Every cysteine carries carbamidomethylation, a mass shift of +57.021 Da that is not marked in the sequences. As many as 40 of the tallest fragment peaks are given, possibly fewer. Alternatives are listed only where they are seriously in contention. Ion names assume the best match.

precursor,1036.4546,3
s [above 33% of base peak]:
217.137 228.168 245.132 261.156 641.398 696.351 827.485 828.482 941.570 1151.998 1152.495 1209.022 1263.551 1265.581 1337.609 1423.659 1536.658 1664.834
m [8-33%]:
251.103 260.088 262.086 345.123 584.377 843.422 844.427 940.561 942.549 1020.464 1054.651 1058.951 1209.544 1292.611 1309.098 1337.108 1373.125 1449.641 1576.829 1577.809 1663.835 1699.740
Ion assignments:
245.132: y4²⁺
1152.495: y18²⁺
1265.581: y20²⁺
1309.098: y21²⁺
1337.609: y22²⁺
1373.125: y23²⁺
1423.659: y24²⁺
262.086: b2
345.123: b3-H2O
Likeliest peptide: CTTAGSLLWN[Ammonia-loss]YWCSVTADYDRDGAWR (confidence 30%)

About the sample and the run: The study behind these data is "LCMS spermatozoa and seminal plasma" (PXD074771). Sample species: Equus caballus. Sample conditions: material: seminal plasma. Cleaved with trypsin. Fragmentation: HCD; instrument: Q Exactive HF.